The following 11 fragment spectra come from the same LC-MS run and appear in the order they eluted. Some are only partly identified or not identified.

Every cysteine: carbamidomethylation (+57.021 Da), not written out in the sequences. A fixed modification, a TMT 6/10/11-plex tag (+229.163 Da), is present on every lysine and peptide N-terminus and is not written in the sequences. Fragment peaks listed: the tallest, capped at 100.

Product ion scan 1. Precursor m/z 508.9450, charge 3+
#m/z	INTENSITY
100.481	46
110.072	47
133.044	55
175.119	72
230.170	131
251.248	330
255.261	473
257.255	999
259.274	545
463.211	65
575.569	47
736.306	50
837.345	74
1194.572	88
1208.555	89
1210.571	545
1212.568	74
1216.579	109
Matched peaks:
| m/z | ion |
|---|---|
| 175.12 | y1+ +R |
| 463.21 | y3+ +CQ |
| 736.31 | y6+ +GSE |
| 837.35 | y7+ +T |
| 133.04 | immonium C(cam) |
| 230.17 | whole tag |
Call: TKTGSECQR (90%)
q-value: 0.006

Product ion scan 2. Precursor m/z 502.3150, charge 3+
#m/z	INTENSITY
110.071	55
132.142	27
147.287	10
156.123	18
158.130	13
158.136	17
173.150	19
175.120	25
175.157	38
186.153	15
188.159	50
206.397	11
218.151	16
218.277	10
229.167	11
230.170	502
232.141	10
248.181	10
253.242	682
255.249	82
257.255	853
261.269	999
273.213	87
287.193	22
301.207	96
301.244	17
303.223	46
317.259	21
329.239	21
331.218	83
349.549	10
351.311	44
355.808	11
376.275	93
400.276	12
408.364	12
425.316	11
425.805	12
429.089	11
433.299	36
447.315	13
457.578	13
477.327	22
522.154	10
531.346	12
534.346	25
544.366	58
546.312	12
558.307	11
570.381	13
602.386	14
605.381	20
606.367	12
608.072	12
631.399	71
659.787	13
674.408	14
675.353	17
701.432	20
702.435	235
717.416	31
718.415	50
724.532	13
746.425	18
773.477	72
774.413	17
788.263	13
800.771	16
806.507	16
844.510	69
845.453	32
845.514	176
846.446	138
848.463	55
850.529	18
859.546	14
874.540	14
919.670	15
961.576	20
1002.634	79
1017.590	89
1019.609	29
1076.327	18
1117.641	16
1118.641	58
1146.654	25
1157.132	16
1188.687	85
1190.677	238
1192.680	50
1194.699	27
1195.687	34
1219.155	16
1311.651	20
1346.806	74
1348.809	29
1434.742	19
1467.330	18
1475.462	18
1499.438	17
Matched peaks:
| m/z | ion |
|---|---|
| 376.28 | y1+ +K |
| 447.32 | y2+ +A |
| 544.37 | y3+ +P |
| 631.40 | y4+ +S |
| 746.43 | y5+ +D |
| 331.22 | b1+ +T |
| 874.54 | b4+ +KAD |
| 961.58 | b5+ +S |
| 303.22 | a1+ |
| 230.17 | whole tag |
Call: TKADSPAK (90%)
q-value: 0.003

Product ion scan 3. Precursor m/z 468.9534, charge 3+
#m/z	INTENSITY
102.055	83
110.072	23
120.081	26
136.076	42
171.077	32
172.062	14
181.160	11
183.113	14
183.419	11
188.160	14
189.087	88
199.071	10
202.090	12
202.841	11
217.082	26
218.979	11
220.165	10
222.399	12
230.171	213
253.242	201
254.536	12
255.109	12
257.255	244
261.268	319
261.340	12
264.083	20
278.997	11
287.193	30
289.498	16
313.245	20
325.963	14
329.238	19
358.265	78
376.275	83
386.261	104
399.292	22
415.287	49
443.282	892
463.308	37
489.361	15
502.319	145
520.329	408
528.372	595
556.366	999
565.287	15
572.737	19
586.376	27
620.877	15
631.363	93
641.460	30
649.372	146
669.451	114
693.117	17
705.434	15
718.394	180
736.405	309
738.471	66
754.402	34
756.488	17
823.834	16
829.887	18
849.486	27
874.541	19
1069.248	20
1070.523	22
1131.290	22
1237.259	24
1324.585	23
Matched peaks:
| m/z | ion |
|---|---|
| 376.28 | y1+ +K |
| 649.37 | y4+ +TDG |
| 736.41 | y5+ +S |
| 849.49 | y6+ +L |
| 329.24 | b1+ +V |
| 443.28 | b2+ +N |
| 556.37 | b3+ +L |
| 669.45 | b4+ +L |
| 756.49 | b5+ +S |
| 358.27 | y1-H2O+ |
| 631.36 | y4-H2O+ |
| 718.39 | y5-H2O+ |
| 738.47 | b5-H2O+ |
| 415.29 | a2+ |
| 528.37 | a3+ |
| 641.46 | a4+ |
| 171.08 | int(ST-H2O) |
| 189.09 | int(ST) |
| 199.07 | int(TD-H2O) |
| 217.08 | int(TD) |
| 230.17 | whole tag |
Call: VNLLSTDGK (90%)
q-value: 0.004

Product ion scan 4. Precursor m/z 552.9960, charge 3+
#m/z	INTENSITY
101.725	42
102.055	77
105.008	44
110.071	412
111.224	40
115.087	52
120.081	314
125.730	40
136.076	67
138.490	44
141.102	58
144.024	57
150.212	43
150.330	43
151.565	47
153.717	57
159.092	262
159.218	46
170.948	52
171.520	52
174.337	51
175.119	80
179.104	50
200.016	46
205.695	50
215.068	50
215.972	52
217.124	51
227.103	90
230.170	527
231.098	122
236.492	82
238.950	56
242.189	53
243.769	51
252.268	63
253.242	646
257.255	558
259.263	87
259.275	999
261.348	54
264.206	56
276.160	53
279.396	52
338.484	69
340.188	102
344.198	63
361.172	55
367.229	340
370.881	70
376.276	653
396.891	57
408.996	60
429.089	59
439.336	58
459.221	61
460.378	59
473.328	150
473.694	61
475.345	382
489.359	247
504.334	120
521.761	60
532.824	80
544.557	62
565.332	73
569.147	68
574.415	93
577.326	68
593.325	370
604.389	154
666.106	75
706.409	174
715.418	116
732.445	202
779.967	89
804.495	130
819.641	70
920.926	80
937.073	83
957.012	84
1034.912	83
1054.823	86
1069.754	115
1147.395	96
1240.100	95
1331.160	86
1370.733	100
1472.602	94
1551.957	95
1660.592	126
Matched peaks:
| m/z | ion |
|---|---|
| 376.28 | y1+ +K |
| 475.35 | y2+ +V |
| 574.42 | y3+ +V |
| 367.23 | b1+ +H |
| 593.33 | b3+ +PE |
| 706.41 | b4+ +L |
| 565.33 | a3+ |
| 340.19 | int(PEL) |
| 102.06 | immonium E |
| 110.07 | immonium H |
| 120.08 | immonium F |
| 230.17 | whole tag |
Call: HPELFTEVVK (95%)
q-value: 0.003

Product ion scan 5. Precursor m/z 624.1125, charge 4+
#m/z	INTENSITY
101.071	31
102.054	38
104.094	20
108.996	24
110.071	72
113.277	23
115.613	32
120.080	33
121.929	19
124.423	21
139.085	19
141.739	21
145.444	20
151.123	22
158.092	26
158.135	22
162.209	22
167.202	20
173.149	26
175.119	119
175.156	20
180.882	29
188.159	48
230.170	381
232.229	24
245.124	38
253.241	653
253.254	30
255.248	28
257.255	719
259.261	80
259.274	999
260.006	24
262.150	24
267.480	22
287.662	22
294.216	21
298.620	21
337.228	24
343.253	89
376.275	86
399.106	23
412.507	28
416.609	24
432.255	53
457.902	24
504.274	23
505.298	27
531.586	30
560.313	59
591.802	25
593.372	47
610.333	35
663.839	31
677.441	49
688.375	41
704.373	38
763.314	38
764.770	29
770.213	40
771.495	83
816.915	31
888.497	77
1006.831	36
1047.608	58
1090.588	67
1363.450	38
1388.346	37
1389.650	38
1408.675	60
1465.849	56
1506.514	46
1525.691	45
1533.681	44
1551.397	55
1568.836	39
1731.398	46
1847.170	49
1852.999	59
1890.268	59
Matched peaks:
| m/z | ion |
|---|---|
| 175.12 | y1+ +R |
| 262.15 | y2+ +S |
| 432.26 | y4+ +AV |
| 560.31 | y5+ +Q |
| 688.38 | y6+ +Q |
| 343.25 | b1+ +L |
| 158.09 | y1-NH3+ |
| 245.12 | y2-NH3+ |
| 101.07 | immonium Q |
| 102.05 | immonium E |
| 120.08 | immonium F |
| 230.17 | whole tag |
Call: LLKDFEEDKQQAVSR (90%)
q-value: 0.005

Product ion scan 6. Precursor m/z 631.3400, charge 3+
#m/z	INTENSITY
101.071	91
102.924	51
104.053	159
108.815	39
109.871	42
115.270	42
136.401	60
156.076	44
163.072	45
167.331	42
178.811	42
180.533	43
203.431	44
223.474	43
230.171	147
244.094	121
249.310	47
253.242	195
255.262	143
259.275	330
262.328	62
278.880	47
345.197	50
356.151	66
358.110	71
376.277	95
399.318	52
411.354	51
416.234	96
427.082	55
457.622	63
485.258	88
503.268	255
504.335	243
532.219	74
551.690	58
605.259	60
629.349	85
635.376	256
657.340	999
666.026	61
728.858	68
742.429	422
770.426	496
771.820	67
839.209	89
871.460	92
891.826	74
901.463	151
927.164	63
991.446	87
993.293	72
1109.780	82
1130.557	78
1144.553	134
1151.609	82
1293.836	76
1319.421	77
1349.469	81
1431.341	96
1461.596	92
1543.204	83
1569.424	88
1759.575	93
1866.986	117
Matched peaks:
| m/z | ion |
|---|---|
| 376.28 | y1+ +K |
| 504.34 | y2+ +Q |
| 635.38 | y3+ +M |
| 345.20 | b1+ +D |
| 416.23 | b2+ +A |
| 503.27 | b3+ +S |
| 657.34 | b5+ +PG |
| 770.43 | b6+ +I |
| 901.46 | b7+ +M |
| 1144.55 | b9+ +QD |
| 485.26 | b3-H2O+ |
| 629.35 | a5+ |
| 742.43 | a6+ |
| 244.09 | int(QD) |
| 101.07 | immonium Q |
| 104.05 | immonium M |
| 230.17 | whole tag |
Call: DASPGIMQDLMQK (99%)
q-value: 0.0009

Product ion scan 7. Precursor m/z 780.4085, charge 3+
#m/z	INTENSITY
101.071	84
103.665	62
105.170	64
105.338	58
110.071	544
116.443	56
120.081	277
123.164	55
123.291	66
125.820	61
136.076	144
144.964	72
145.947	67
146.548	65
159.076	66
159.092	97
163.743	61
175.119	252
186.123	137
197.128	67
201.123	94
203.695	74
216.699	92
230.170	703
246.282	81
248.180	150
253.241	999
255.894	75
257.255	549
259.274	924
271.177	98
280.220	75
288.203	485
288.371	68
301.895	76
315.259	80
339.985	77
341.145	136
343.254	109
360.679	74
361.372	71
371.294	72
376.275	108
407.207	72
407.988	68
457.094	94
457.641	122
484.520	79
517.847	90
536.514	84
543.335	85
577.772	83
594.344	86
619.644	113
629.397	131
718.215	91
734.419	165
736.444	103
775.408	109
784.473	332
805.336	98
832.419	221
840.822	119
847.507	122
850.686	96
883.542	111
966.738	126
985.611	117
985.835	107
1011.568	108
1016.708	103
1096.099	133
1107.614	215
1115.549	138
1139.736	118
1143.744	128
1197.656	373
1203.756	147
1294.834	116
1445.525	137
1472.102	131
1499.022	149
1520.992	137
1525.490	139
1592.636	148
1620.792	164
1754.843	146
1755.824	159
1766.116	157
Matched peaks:
| m/z | ion |
|---|---|
| 175.12 | y1+ +R |
| 288.20 | y2+ +L |
| 734.42 | y6+ |
| 847.51 | y7+ +L |
| 1107.61 | y9+ +PY |
| 775.41 | b5+ |
| 832.42 | b6+ +G |
| 271.18 | y2-NH3+ |
| 186.12 | y3-H2O++ |
| 136.08 | immonium Y |
| 230.17 | whole tag |
Call: SLTEDGANTNPYLMTITLR (80%)

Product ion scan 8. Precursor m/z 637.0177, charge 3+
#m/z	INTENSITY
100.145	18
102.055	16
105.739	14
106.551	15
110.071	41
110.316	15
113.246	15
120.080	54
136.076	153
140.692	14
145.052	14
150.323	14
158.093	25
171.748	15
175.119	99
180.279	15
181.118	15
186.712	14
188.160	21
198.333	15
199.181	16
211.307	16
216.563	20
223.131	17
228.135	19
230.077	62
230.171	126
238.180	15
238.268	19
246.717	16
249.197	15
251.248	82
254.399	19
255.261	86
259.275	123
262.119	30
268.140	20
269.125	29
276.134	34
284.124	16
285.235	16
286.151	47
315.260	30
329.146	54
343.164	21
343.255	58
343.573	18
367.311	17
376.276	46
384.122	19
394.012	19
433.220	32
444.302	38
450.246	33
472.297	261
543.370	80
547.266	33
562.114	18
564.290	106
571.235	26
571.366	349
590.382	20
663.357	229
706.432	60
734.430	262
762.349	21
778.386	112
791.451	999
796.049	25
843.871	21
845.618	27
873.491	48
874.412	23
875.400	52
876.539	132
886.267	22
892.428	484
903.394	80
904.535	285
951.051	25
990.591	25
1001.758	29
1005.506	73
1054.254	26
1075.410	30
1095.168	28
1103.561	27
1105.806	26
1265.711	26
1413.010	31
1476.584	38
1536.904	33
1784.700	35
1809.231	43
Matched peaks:
| m/z | ion |
|---|---|
| 175.12 | y1+ +R |
| 450.25 | y3+ +FQ |
| 564.29 | y4+ +N |
| 663.36 | y5+ +V |
| 778.39 | y6+ +D |
| 892.43 | y7+ +N |
| 1005.51 | y8+ +I |
| 343.26 | b1+ +L |
| 472.30 | b2+ +E |
| 571.37 | b3+ +V |
| 734.43 | b4+ +Y |
| 791.45 | b5+ +G |
| 904.54 | b6+ +L |
| 158.09 | y1-NH3+ |
| 286.15 | y2-NH3+ |
| 433.22 | y3-NH3+ |
| 547.27 | y4-NH3+ |
| 874.41 | y7-H2O+ |
| 875.40 | y7-NH3+ |
| 315.26 | a1+ |
| 444.30 | a2+ |
| 543.37 | a3+ |
| 706.43 | a4+ |
| 876.54 | a6+ |
| 228.14 | int(IN) |
| 230.08 | int(ND) |
| 262.12 | int(NF) |
| 276.13 | int(FQ) |
| 329.15 | int(NDV) |
| 343.16 | int(IND) |
| 102.06 | immonium E |
| 120.08 | immonium F |
| 136.08 | immonium Y |
| 230.17 | whole tag |
Call: LEVYGLINDVNFQR (99%)
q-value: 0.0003

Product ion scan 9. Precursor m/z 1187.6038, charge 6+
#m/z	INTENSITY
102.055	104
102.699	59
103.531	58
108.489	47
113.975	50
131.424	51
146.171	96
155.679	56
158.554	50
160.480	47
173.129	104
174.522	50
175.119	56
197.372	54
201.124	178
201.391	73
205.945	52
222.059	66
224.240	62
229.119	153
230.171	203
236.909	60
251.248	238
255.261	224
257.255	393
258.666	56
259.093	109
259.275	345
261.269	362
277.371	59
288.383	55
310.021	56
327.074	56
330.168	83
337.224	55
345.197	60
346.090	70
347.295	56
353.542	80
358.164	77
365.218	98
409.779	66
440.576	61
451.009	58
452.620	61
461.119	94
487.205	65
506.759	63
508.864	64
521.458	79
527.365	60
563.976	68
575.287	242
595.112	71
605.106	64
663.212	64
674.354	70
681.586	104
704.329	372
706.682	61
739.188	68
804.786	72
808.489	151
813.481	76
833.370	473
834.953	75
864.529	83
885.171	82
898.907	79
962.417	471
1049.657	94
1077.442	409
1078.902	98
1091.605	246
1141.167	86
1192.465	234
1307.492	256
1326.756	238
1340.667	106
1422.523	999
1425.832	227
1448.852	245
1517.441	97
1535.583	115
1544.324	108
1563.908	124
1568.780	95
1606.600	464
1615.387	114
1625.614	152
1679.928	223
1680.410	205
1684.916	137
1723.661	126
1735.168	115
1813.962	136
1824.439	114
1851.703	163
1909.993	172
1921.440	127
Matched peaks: -
Call: not identified

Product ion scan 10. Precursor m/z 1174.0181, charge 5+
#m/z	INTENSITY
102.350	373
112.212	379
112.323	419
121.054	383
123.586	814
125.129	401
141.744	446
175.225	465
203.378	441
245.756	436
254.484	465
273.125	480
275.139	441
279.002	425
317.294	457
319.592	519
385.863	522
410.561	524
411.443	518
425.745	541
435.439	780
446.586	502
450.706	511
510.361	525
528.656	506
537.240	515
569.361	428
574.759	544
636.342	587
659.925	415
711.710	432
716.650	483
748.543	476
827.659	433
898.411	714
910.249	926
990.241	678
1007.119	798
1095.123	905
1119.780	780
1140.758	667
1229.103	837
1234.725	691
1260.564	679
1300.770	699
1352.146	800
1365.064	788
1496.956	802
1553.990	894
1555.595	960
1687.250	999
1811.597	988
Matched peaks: -
Call: unassigned

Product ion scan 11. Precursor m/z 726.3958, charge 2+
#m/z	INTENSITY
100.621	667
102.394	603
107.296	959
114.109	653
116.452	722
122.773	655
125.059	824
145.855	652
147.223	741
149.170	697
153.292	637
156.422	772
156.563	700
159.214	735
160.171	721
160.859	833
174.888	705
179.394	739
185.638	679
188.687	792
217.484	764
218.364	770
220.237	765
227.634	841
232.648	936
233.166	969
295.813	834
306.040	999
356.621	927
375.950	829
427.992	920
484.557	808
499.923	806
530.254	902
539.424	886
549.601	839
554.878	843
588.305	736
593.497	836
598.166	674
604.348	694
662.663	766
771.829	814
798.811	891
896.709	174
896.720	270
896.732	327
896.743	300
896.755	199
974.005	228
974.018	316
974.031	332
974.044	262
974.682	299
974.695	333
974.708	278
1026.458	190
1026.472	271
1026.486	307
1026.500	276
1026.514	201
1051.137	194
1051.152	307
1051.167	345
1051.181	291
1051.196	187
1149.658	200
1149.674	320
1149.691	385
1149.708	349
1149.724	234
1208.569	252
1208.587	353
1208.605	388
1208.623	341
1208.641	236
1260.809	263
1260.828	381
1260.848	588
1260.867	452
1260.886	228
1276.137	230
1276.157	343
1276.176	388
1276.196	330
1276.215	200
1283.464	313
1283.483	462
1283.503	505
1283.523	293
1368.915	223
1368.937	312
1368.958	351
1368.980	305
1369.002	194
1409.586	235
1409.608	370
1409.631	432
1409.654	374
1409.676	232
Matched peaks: -
Call: unidentified

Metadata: Material from Mytilus galloprovincialis was analysed. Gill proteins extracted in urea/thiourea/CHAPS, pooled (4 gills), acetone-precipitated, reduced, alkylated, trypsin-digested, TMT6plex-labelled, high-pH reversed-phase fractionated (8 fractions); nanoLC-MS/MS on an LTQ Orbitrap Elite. The sample: run type: fraction series; material: gills; mixed conditions: control, solvent control (acetone) and TDCPP 10 µg/L at 7 and 28 days; extract: high pH reversed-phase peptide fraction; fraction: fraction 5. Proteolysis: trypsin. Mass spectrometer used: LTQ Orbitrap Elite.